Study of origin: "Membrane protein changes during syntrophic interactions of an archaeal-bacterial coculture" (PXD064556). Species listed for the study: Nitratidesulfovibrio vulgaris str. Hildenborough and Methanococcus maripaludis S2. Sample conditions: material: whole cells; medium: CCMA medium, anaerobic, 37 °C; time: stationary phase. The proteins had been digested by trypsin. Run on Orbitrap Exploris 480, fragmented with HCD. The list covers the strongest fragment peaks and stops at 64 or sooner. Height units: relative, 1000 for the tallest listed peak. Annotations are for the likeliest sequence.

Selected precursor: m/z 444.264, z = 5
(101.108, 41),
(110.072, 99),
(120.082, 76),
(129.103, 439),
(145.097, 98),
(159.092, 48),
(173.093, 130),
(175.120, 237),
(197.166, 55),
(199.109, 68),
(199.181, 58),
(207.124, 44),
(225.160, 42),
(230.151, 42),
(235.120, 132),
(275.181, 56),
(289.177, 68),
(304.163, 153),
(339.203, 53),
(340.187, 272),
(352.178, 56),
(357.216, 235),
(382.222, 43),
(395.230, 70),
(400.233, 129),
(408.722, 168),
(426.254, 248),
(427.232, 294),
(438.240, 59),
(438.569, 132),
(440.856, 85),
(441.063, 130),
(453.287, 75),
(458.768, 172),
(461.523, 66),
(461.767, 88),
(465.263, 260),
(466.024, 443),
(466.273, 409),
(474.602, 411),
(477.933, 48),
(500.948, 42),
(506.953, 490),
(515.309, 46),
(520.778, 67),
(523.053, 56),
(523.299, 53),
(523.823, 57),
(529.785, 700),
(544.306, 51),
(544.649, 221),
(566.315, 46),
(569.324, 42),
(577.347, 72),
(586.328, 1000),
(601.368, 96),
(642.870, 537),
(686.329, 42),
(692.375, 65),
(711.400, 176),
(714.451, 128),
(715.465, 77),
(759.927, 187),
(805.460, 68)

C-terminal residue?
Residue: arginine (R).

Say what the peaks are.
y9²⁺ = 586.328, y8²⁺ = 529.785, y10²⁺ = 642.870, y12³⁺ = 506.953, y11³⁺ = 474.602, b3-NH3 = 340.187, y7²⁺ = 465.263, y1 = 175.120, b3 = 357.216, y13³⁺ = 544.649, y12²⁺ = 759.927, y11²⁺ = 711.400, b8-NH3²⁺ = 458.768, y6²⁺ = 408.722, y2 = 304.163, y5³⁺ = 235.120, immonium H = 110.072, precursor-NH3⁵⁺ = 440.856, y8-H2O²⁺ = 520.778, b9²⁺ = 523.823, y5²⁺ = 352.178, b3-H2O = 339.203, b9-NH3²⁺ = 515.309, b2-NH3 = 225.160, internal TK = 230.151, y5-NH3 = 686.329, a1 = 101.108

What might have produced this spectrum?
KLDTKLPHLLELLNREER (prob. 0.99)

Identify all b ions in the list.
b3 and b9.

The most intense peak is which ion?
m/z 586.328 = y9²⁺; the last 9 residues (LELLNREER), charge 2+.

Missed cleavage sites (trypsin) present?
The missed-cleavage count is 3, with no cut after K1, K5 and R15.

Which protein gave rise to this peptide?
DHH family protein (DVU_0456, Q72EW2, Nitratidesulfovibrio vulgaris), residues 6 to 23.